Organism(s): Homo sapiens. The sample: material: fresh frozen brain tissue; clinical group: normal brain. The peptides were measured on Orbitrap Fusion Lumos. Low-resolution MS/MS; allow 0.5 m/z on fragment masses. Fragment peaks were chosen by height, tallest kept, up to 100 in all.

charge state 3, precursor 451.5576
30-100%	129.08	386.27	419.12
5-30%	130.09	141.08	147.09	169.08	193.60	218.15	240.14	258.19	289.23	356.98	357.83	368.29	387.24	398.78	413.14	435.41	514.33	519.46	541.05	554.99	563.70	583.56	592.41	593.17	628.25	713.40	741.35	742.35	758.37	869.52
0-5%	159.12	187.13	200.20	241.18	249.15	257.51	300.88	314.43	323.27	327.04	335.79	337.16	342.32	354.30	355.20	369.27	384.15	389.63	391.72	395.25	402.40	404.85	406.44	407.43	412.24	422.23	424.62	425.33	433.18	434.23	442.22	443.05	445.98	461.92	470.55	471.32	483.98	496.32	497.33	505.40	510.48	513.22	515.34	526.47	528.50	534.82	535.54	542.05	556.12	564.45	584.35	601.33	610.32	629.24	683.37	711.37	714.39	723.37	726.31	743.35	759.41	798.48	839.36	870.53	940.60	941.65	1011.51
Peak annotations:
mz,ion
129.08,y1-H2O
147.09,y1
169.08,b2-H2O
187.13,b2
193.60,y4²⁺
218.15,y2
289.23,y3
386.27,y4
387.24,y4 13C
412.24,b4-H3PO4
413.14,y8-H2O²⁺
419.12,prec-H3PO4³⁺
435.41,b8-H3PO4²⁺
514.33,y5
515.34,y5 13C
519.46,b10-H3PO4²⁺
554.99,b11-H3PO4²⁺
592.41,y11-H3PO4²⁺
628.25,b6-H3PO4
629.24,b6-H3PO4 13C
726.31,b6
741.35,b7-H3PO4
742.35,b7-H3PO4 13C
839.36,b7
869.52,b8-H3PO4
870.53,b8-H3PO4 13C
Ranking:
#1 ADS(+79.97)RESLKPAAK, probability 90%
#2 QEKY(+79.97)LVVEHK, probability 5%
Mods: phosphorylation on S3
Elemental formula: C53H94N17O22P
Calculated monoisotopic mass: 1351.6497 Da
Intensity explained: 58%
Bonds covered: 7 of 11
Precursor neutral mass: 1351.651 Da
Residues the ladder does not order: A1-D2, S3-S6